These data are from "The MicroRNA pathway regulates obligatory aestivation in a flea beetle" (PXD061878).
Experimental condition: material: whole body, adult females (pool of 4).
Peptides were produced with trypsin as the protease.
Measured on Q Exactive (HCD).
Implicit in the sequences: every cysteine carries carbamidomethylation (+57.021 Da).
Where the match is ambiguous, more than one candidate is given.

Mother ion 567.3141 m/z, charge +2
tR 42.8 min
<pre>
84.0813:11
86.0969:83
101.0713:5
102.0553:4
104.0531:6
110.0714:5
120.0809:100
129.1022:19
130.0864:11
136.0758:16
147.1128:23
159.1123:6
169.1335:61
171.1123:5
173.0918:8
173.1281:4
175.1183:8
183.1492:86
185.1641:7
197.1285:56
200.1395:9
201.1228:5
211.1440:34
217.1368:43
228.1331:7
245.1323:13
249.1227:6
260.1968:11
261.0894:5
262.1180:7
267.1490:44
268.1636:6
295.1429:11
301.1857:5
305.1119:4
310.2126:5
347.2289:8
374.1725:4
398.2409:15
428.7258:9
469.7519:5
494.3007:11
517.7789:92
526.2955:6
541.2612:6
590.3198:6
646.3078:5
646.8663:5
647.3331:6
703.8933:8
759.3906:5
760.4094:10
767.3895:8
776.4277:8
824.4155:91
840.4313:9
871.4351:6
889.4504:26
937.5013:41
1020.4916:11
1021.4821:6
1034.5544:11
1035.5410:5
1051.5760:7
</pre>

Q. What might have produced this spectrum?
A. VPIGGTDFSLK (confidence 98%)

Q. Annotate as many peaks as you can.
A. 147.11: y1+, 260.20: y2+, 347.23: y3+, 494.30: y4+, 767.39: y7+, 824.42: y8+, 937.50: y9+, 1034.55: y10+, 517.78: y10++, 197.13: b2+, 310.21: b3+, 129.10: y1-H2O+, 130.09: y1-NH3+, 169.13: a2+, 171.11: internal IG, 173.13: internal SL-CO, 183.15: internal PI-CO, 201.12: internal SL, 211.14: internal PI, 228.13: internal IGG, 268.16: internal PIG, 541.26: internal PIGGTD, 84.08: imm. K-NH3, 86.10: imm. L/I, 120.08: imm. F

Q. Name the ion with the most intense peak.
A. Assignment for m/z 120.0809: imm. F, i.e. the immonium ion of phenylalanine.

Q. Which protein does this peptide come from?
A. Glucosylceramidase (PSYICH_LOCUS5374, A0A9P0CJM0), residues 143 to 153 (not unique: other genes encoding it, 2).